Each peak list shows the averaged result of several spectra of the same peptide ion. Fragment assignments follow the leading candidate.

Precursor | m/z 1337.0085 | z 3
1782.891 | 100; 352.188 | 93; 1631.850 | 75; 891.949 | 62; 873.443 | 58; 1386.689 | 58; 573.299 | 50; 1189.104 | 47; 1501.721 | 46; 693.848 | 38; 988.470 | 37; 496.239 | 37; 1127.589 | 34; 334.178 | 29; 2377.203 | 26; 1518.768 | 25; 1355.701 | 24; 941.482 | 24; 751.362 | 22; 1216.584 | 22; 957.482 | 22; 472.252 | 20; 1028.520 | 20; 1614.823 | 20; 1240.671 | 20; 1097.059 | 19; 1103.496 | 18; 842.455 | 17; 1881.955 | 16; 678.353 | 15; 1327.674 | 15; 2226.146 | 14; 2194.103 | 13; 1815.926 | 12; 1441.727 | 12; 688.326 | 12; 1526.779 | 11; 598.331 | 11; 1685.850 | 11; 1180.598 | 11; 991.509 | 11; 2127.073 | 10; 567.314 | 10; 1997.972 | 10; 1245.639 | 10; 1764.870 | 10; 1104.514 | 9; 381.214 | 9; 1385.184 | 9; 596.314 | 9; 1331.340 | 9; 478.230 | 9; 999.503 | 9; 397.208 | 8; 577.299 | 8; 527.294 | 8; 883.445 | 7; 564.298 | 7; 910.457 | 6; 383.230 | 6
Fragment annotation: 1782.891 (y17), 891.949 (y17²⁺), 873.443 (y8), 1386.689 (y13), 573.299 (y5), 1189.104 (y23²⁺), 1501.721 (y14), 693.848 (y13²⁺), 988.470 (y9), 496.239 (int. PSPVD), 2377.203 (y23), 941.482 (y18²⁺), 751.362 (y14²⁺), 1216.584 (y11), 957.482 (b18²⁺), 472.252 (y4), 1097.059 (y21²⁺), 1103.496 (y10), 1881.955 (y18), 688.326 (y6), 1685.850 (y16), 1180.598 (y23-NH3²⁺), 567.314 (int. PAIN[Deamidated]GI), 1245.639 (y24²⁺), 1764.870 (y17-H2O), 1104.514 (y10 M+1), 381.214 (int. PSPV), 1331.340 (precursor-NH3³⁺), 397.208 (int. PAIN[Deamidated])
Hits: {"N[Deamidated]KGVQAMLDAVIDYLPSPVDVPAIN[Deamidated]GILDDGKDTPAER": "probable, 90%"}
PTMs: deamidation on N1 and deamidation on N25; Backbone bonds with an ion: 16 of 37; From protein: Elongation factor G (fusA, P0A6M8); Location: 272-309; Species: Escherichia coli; Residues the ladder does not order: N1-Y14, P16-S17, V19-D20, A23-I24, G26-I27, G31-K32, P35-R38

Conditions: Sample origin: Escherichia coli. Spectra were acquired by HCD fragmentation.